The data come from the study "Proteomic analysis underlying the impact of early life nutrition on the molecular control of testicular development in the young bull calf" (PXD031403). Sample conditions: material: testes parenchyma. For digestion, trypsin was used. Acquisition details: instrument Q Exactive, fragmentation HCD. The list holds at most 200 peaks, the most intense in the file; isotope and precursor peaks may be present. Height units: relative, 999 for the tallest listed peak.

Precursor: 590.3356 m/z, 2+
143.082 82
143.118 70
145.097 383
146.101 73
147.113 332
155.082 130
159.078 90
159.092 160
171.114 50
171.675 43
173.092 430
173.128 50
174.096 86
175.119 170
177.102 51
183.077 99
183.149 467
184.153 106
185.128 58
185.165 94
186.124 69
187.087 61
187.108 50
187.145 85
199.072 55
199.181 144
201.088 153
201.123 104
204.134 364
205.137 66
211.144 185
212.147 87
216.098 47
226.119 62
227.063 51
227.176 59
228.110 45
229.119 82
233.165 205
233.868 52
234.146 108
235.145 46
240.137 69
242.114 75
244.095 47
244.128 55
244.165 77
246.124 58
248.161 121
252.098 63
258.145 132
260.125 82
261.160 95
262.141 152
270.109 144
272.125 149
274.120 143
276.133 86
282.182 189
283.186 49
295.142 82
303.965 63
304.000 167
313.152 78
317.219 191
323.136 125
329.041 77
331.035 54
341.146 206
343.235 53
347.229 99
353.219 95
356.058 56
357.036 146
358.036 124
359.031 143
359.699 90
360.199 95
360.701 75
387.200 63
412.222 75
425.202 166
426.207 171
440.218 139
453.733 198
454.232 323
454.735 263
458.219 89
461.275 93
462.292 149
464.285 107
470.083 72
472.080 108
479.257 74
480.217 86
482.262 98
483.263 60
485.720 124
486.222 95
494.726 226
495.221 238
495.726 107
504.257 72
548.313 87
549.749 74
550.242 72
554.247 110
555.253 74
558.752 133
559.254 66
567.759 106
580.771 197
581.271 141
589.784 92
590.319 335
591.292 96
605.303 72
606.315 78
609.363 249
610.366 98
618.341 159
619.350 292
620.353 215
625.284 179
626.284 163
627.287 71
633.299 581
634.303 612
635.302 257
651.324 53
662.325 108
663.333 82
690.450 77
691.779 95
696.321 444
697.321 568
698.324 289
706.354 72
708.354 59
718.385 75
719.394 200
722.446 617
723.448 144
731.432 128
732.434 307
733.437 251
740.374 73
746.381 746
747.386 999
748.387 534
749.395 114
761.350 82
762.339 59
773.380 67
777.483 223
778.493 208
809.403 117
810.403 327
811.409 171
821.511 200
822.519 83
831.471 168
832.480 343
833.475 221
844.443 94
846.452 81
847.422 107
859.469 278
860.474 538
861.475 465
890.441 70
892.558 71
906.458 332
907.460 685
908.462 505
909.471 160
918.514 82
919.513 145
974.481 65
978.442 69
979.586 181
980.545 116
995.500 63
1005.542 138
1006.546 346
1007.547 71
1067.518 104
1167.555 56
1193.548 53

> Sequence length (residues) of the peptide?
Its length is 11 residues.

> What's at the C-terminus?
Lysine (K).

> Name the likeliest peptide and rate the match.
EASAVLFTITK, probability 0.99

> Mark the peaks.
722.446  y6
173.092  a2
147.113  y1
609.363  y5
341.146  b4-18
821.511  y7
979.586  y9
201.088  b2
462.292  y4
270.109  b3-18
723.448  y6 M+1
440.218  b5-18
248.161  y2
183.077  b2-18
610.366  y5 M+1
174.096  a2 M+1
822.519  y7 M+1
260.125  a3
718.385  b7
892.558  y8
343.235  y3-18
Apparently also in the isolation window: FAREEIIPLAAEYDK/3 at m/z 588.98, with y2 262.141, y3 425.202, b4 504.257, y4 554.247, y5 625.284, b5 633.299, y6 696.321, b6 746.381, y7 809.403, b7 859.469, y8 906.458